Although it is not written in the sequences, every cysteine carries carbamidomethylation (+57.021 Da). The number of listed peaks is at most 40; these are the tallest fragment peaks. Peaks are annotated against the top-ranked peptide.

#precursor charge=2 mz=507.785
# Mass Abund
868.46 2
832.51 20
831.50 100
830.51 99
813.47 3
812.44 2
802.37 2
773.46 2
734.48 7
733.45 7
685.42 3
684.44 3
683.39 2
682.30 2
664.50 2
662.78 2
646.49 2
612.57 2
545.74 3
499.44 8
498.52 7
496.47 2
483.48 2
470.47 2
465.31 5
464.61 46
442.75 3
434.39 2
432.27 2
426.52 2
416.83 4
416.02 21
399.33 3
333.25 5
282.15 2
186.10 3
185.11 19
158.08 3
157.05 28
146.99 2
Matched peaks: 157.05 -> a2; 185.11 -> b2; 282.15 -> b3; 333.25 -> y2; 416.02 -> y7++; 432.27 -> y3; 464.61 -> y8++; 646.49 -> y5; 733.45 -> y6; 812.44 -> y7-H2O; 813.47 -> y7-NH3; 830.51 -> y7; 868.46 -> b8
Candidate: SPPSTLVWK - very high, 99%
Modifications: none
Chemical formula: C48H75N11O13
Cleavages seen: 7 of 8
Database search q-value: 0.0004
Protein match: Lamin-B2 (LMNB2, Q03252)
Location: 541-549
Residues the ladder does not order: T5-L6

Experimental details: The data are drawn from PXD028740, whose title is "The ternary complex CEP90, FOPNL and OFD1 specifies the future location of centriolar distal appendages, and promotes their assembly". Biological source: Homo sapiens. Experimental condition: strain: HEK293 Flp-In T-REx; material: centrosome-nucleus complexes; extract: streptavidin pull-down (BioID). Digestion protease: trypsin. Tandem mass spectra were obtained on Orbitrap Fusion by means of CID fragmentation. MS2 resolution: low (0.5 m/z tolerance).